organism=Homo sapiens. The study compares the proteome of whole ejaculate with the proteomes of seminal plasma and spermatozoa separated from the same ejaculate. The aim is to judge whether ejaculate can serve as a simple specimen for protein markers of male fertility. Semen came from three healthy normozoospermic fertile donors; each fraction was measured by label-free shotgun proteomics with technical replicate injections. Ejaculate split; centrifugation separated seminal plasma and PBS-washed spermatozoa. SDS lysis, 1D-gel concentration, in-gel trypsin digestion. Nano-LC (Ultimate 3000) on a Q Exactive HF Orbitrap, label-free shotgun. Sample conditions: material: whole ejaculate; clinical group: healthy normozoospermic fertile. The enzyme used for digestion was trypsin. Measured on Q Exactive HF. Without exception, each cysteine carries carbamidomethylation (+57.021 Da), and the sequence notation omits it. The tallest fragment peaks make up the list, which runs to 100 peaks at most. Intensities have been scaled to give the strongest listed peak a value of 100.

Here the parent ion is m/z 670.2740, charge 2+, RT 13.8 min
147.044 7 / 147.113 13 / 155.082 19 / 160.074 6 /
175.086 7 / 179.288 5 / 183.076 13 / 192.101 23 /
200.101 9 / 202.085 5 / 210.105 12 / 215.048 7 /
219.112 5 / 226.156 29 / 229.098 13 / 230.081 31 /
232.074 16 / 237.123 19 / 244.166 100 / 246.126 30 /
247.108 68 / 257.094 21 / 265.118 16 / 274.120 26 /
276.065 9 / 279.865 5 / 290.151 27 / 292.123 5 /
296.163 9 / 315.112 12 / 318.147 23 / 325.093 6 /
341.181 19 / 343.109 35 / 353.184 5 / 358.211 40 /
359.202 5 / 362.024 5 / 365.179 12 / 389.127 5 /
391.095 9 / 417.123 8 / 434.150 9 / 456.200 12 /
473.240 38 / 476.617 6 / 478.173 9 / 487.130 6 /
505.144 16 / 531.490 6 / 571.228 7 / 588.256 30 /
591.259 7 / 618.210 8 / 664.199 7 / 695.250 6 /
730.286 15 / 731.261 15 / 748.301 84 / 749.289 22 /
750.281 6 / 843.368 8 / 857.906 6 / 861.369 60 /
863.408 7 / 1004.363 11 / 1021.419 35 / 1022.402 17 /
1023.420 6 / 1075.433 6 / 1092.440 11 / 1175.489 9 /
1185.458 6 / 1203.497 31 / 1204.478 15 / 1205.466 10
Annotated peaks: none
First choice: no confident match
Observed mass: 1338.533 Da